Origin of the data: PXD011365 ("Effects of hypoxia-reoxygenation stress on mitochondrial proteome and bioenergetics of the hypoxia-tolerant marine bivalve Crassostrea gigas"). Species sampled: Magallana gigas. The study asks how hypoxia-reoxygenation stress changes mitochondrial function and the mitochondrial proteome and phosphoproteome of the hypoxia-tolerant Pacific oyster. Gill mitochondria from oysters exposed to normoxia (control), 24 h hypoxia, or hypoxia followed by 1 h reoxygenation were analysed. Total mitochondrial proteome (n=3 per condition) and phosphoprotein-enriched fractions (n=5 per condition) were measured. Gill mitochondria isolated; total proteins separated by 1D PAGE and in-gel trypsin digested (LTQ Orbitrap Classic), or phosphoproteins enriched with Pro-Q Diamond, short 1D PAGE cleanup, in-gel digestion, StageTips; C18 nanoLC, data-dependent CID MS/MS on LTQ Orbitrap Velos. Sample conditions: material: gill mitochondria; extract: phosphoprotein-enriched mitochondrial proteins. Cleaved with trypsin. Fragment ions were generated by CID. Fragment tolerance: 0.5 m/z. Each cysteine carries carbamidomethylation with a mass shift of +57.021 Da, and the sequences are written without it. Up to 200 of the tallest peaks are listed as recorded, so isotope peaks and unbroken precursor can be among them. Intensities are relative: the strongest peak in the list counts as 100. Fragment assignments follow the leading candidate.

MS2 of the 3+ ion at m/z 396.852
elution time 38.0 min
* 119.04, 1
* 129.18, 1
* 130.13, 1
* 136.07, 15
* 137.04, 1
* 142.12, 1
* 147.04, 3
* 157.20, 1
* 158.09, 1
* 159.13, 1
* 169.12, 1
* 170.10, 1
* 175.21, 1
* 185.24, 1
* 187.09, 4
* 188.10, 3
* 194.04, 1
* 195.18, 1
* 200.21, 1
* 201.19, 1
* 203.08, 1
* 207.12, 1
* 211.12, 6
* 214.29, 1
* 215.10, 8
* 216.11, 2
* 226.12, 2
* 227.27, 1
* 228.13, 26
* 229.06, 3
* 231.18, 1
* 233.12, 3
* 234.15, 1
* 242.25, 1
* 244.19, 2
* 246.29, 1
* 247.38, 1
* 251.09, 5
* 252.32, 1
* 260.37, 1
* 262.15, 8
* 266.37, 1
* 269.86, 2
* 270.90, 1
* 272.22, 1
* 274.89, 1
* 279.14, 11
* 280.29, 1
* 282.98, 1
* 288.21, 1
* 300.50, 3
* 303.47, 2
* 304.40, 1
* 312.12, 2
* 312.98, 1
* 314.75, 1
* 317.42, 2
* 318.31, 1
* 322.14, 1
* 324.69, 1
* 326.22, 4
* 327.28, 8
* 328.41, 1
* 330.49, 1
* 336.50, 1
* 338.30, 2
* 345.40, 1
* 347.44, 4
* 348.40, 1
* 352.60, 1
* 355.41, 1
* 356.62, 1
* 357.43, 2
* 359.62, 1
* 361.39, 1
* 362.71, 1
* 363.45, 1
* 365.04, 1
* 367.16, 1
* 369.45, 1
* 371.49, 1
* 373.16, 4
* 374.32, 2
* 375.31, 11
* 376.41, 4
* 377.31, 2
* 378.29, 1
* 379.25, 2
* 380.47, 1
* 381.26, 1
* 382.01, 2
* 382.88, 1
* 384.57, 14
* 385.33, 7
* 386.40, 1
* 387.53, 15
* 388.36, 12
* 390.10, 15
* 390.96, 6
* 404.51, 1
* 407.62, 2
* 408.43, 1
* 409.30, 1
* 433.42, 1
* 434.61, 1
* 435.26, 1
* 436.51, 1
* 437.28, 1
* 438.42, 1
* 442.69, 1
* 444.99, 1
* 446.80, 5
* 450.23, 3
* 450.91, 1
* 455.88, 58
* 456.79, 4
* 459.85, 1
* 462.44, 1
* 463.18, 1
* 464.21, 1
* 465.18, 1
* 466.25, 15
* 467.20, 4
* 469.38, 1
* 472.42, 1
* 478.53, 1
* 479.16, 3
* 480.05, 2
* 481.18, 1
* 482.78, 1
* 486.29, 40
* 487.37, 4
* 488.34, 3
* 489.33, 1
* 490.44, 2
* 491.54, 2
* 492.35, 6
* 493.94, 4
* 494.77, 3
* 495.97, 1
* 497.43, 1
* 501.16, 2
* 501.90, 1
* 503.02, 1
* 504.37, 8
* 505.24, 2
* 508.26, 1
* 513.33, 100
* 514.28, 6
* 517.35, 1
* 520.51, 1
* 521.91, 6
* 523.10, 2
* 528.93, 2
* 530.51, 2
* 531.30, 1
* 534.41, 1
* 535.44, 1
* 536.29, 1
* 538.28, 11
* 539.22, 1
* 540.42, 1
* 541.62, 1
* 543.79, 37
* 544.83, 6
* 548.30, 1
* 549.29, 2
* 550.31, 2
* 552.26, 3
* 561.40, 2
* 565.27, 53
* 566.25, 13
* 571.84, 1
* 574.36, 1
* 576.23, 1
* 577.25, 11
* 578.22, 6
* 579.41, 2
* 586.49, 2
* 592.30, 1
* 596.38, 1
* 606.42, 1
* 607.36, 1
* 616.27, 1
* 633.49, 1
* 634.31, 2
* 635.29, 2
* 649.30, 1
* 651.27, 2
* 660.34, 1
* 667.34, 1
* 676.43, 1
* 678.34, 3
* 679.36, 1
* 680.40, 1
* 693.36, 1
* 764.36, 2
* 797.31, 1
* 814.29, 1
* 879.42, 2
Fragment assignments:
147.04  y1 +K
262.15  y2 +D
375.31  y3 +L
538.28  y4 +Y
455.88  y7++ +DKE
513.33  y8++ +D
279.14  b2 +YD
521.91  b8++
244.19  y2-H2O
504.37  y8-H2O++
251.09  a2
136.07  immonium Y
539.22  y4 isotope
Sequence: YDDKEYLDK
Match confidence: secure
Modifications: none | Formula: C53H77N11O20 | Monoisotopic mass: 1187.5346 Da | Matched intensity: 31% | Bond coverage: 6 of 8 | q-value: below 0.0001 | Order not fixed by the main ion series: D3-E5